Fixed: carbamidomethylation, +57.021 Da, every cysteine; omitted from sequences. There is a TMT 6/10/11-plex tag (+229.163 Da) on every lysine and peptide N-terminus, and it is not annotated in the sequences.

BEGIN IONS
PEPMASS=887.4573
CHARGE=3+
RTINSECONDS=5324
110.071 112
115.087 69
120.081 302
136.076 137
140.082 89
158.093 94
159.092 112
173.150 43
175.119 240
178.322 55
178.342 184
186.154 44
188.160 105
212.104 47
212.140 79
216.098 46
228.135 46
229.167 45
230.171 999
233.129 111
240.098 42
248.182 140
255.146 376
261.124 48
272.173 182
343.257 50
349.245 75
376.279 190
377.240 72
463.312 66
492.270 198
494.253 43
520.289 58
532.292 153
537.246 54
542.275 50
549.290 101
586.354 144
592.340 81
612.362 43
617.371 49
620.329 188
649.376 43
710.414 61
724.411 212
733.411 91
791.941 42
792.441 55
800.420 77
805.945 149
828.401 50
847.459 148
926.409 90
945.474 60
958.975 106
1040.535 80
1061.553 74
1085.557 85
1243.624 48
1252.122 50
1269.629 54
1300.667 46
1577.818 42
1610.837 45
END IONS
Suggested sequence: FDGALNVDLTEFQTNLVPYPR, carrying a sodium ion in place of a proton (+21.982 Da) at an undetermined site, highly likely
Measured neutral mass: 2659.350 Da
Annotation: F immonium (120.08) | Y immonium (136.08) | y1-NH3 (158.09) | y1 (175.12) | tag ion (230.17) | y2-NH3 (255.15) | y2 (272.17) | a1 (349.25) | b1 (377.24) | b2 (492.27) | y4 (532.29) | b3 (549.29) | b4 (620.33) | b5 (733.41) | b6 (847.46) | y13 (1577.82)

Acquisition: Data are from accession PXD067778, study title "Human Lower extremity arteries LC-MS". The material is from Homo sapiens. Recorded for this sample: material: lower extremity artery. Cleavage enzyme: trypsin. Fragmentation by HCD; spectra measured on TripleTOF 5600.